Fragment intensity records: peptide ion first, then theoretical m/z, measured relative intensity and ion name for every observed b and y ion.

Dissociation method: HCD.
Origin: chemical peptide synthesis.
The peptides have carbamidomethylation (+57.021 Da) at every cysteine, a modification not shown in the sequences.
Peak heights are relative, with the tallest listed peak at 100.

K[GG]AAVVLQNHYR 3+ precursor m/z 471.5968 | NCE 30
<175.119, 21> "y1"
<238.124, 11> "y3++"
<295.146, 12> "y4++"
<314.182, 11> "b2"
<338.182, 26> "y2"
<359.175, 9> "y5++"
<385.219, 14> "b3"
<415.717, 38> "y6++"
<465.251, 49> "y7++"
<475.241, 27> "y3"
<484.288, 24> "b4"
<514.785, 33> "y8++"
<550.304, 100> "y9++"
<583.356, 40> "b5"
<585.823, 54> "y10++"
<589.284, 70> "y4"
<696.440, 9> "b6"
<717.343, 69> "y5"
<830.427, 64> "y6"
<929.495, 36> "y7"
<1028.564, 6> "y8"
<1099.601, 4> "y9"

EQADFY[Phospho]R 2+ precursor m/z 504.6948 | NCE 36
<175.119, 33> "y1"
<258.108, 8> "b2"
<418.149, 44> "y2"
<565.217, 100> "y3"
<680.244, 65> "y4"
<751.281, 85> "y5"

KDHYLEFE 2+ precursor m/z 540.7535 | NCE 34
<148.060, 100> "y1"
<244.129, 9> "b2"
<272.629, 3> "b4++"
<295.129, 95> "y2"
<329.171, 10> "b5++"
<381.188, 22> "b3"
<393.693, 39> "b6++"
<424.171, 2> "y3"
<467.227, 20> "b7++"
<544.251, 27> "b4"
<657.336, 23> "b5"
<786.378, 52> "b6"
<933.446, 11> "b7"
<952.405, 1> "y7"

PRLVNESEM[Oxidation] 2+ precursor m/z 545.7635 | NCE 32
<166.053, 92> "y1"
<254.161, 11> "b2"
<290.682, 2> "b5++"
<295.096, 8> "y2"
<355.203, 5> "b6++"
<367.245, 5> "b3"
<382.128, 7> "y3"
<398.719, 4> "b7++"
<463.241, 2> "b8++"
<466.314, 25> "b4"
<511.170, 1> "y4"
<580.357, 29> "b5"
<625.213, 2> "y5"
<709.399, 57> "b6"
<796.431, 42> "b7"
<925.474, 100> "b8"
<993.467, 1> "y8"

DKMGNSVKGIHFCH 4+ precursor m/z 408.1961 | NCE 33
<156.077, 100> "y1"
<232.092, 1> "y3++"
<244.129, 7> "b2"
<300.621, 17> "y4++"
<316.107, 17> "y2"
<357.163, 4> "y5++"
<362.183, 3> "y9+++"
<385.674, 9> "y6++"
<400.198, 3> "y10+++"
<419.205, 8> "y11+++"
<432.191, 3> "b4"
<449.721, 25> "y7++"
<459.229, 2> "b9++"
<462.885, 10> "y12+++"
<463.176, 17> "y3"
<499.255, 5> "y8++"
<515.771, 1> "b10++"
<542.771, 9> "y9++"
<546.234, 2> "b5"
<584.301, 2> "b11++"
<599.793, 3> "y10++"
<600.235, 10> "y4"
<628.304, 15> "y11++"
<633.266, 3> "b6"
<713.319, 2> "y5"
<770.340, 11> "y6"
<898.435, 4> "y7"

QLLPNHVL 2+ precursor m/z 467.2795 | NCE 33
<132.102, 9> "y1"
<231.170, 10> "y2"
<242.150, 40> "b2"
<290.166, 56> "y5++"
<346.708, 5> "y6++"
<352.198, 4> "b6++"
<355.234, 23> "b3"
<368.229, 39> "y3"
<401.732, 4> "b7++"
<482.272, 16> "y4"
<566.330, 4> "b5"
<579.325, 100> "y5"
<692.409, 35> "y6"
<703.389, 4> "b6"
<805.493, 2> "y7"

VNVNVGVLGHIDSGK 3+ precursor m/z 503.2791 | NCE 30
<147.113, 32> "y1"
<204.134, 3> "y2"
<214.119, 100> "b2"
<291.166, 24> "y3"
<313.187, 13> "b3"
<328.672, 4> "y6++"
<357.182, 9> "y7++"
<406.193, 13> "y4"
<413.725, 22> "y8++"
<427.230, 8> "b4"
<463.259, 4> "y9++"
<491.769, 34> "y10++"
<519.277, 11> "y5"
<541.304, 22> "y11++"
<598.325, 25> "y12++"
<652.852, 4> "b13++"
<656.336, 8> "y6"
<704.881, 12> "y14++"
<713.358, 43> "y7"
<826.442, 39> "y8"
<925.510, 9> "y9"
<982.532, 53> "y10"
<1081.600, 11> "y11"
<1195.643, 8> "y12"

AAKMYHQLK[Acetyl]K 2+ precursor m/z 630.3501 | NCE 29
<143.081, 10> "b2"
<147.113, 33> "y1"
<271.176, 16> "b3"
<317.218, 39> "y2"
<402.217, 36> "b4"
<430.302, 15> "y3"
<495.266, 6> "y7++"
<557.297, 44> "b9++"
<558.361, 24> "y4"
<559.313, 100> "y8++"
<565.280, 20> "b5"
<594.832, 33> "y9++"
<695.420, 50> "y5"
<702.339, 24> "b6"
<830.398, 19> "b7"
<858.483, 66> "y6"
<943.482, 29> "b8"
<989.524, 70> "y7"
<1113.587, 23> "b9"
<1117.619, 11> "y8"

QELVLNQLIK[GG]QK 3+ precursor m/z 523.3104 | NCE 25
<147.113, 9> "y1"
<258.108, 7> "b2"
<275.171, 8> "y2"
<315.700, 11> "y4++"
<371.193, 8> "b3"
<372.242, 3> "y5++"
<436.272, 3> "y6++"
<470.261, 21> "b4"
<493.293, 12> "y7++"
<517.309, 84> "y3"
<549.835, 29> "y8++"
<583.345, 13> "b5"
<599.369, 23> "y9++"
<630.393, 100> "y4"
<655.911, 10> "y10++"
<697.388, 11> "b6"
<743.477, 34> "y5"
<825.446, 26> "b7"
<871.536, 8> "y6"
<938.531, 6> "b8"
<985.579, 3> "y7"

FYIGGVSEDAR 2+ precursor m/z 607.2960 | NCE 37
<175.119, 16> "y1"
<246.156, 100> "y2"
<311.139, 45> "b2"
<361.183, 11> "y3"
<490.226, 3> "y4"
<577.258, 21> "y5"
<676.326, 5> "y6"
<733.348, 19> "y7"
<790.369, 100> "y8"
<903.453, 55> "y9"
<1066.516, 4> "y10"

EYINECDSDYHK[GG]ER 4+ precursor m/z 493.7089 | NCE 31
<175.119, 7> "y1"
<293.113, 15> "b2"
<304.162, 10> "y2"
<342.183, 16> "y4++"
<406.197, 7> "b3"
<423.714, 35> "y5++"
<441.851, 4> "y9+++"
<481.228, 16> "y6++"
<520.240, 7> "b4"
<524.744, 53> "y7++"
<546.299, 27> "y3"
<582.257, 100> "y8++"
<649.283, 5> "b5"
<662.273, 34> "y9++"
<683.358, 20> "y4"
<726.794, 5> "y10++"
<783.815, 4> "y11++"
<846.422, 6> "y5"
<961.449, 3> "y6"
<1048.481, 2> "y7"
<1163.508, 1> "y8"

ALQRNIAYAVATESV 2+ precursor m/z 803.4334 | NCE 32
<118.086, 11> "y1"
<185.128, 2> "b2"
<205.118, 32> "y2"
<313.187, 1> "b3"
<334.161, 7> "y3"
<384.230, 13> "b7++"
<435.209, 8> "y4"
<465.761, 50> "b8++"
<469.288, 8> "b4"
<501.280, 79> "b9++"
<506.246, 8> "y5"
<550.814, 20> "b10++"
<583.331, 6> "b5"
<586.333, 5> "b11++"
<605.314, 2> "y6"
<636.857, 4> "b12++"
<696.415, 14> "b6"
<767.452, 39> "b7"
<930.516, 45> "b8"
<1001.553, 100> "b9"
<1100.621, 63> "b10"
<1171.658, 39> "b11"
<1272.706, 11> "b12"
<1401.749, 8> "b13"

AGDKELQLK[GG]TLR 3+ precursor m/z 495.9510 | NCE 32
<129.066, 12> "b2"
<175.119, 28> "y1"
<244.093, 4> "b3"
<288.203, 16> "y2"
<307.661, 7> "b6++"
<316.198, 6> "y4++"
<371.690, 5> "b7++"
<372.188, 11> "b4"
<372.740, 13> "y5++"
<389.251, 100> "y3"
<501.230, 26> "b5"
<614.314, 47> "b6"
<621.880, 15> "y9++"
<631.389, 92> "y4"
<679.394, 16> "y10++"
<707.904, 24> "y11++"
<742.373, 34> "b7"
<744.473, 63> "y5"
<855.457, 19> "b8"
<985.615, 9> "y7"
<1114.658, 12> "y8"

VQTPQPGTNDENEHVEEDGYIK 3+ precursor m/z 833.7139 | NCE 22
<228.134, 25> "b2"
<329.182, 31> "b3"
<480.282, 3> "y4"
<554.293, 7> "b5"
<924.898, 2> "y16++"
<973.424, 57> "y17++"
<1037.453, 3> "y18++"
<1085.980, 100> "y19++"
<1136.504, 49> "y20++"